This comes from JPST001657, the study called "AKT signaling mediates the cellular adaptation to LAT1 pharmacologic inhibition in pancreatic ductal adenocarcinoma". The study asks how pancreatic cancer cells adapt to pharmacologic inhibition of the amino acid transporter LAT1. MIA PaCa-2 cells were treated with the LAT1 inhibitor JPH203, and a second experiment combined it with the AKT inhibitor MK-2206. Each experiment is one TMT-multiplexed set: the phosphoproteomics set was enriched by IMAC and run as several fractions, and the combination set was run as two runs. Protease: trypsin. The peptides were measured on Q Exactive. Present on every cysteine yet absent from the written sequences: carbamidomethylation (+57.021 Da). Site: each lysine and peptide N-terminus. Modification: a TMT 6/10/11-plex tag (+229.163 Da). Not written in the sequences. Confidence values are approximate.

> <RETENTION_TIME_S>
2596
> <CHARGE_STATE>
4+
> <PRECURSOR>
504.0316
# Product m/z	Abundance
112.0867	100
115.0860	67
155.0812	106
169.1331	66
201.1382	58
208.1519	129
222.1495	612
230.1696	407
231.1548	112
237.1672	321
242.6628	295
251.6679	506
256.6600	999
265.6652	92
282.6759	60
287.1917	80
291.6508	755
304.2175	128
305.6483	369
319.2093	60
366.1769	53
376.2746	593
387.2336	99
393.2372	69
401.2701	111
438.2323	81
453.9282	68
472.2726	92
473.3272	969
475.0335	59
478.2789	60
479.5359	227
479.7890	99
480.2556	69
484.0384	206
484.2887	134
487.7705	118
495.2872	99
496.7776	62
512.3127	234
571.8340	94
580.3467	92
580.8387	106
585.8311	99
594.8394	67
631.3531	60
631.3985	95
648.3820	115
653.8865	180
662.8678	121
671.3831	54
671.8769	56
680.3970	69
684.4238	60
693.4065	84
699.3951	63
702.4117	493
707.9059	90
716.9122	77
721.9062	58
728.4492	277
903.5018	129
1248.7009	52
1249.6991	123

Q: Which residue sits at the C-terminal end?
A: K = lysine.

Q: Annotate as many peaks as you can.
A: 376.2746 y1 +K, 473.3272 y2 +P, 237.1672 y2^2, 631.3985 y4 +GT, 728.4492 y5 +P, 653.8865 y10^2, 702.4117 y11^2 +P, 287.1917 b1 +G, 222.1495 b2^2 +R, 305.6483 b3^2 +S(ph), 693.4065 y11-H2O^2, 512.3127 b3-H3PO4, 256.6600 b3-H3PO4^2, 671.3831 b11-H3PO4^2, 721.9062 b12-H3PO4^2, 479.5359 parent-H3PO4^4, 155.0812 int PG, 480.2556 int PPER, 112.0867 imm(R-NH3), 230.1696 intact tag, 479.7890 parent-H3PO4^4 13C

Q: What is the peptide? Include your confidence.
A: GRS(ph)PPERPVPGTPK 0.99

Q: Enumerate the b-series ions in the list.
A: b1, b2 and b3.

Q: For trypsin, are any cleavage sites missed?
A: Missed cleavage count: 1; located after R2.

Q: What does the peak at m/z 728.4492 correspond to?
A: m/z: 728.4492 | Ion: y5 | Description: the last 5 residues (PGTPK), charge 1+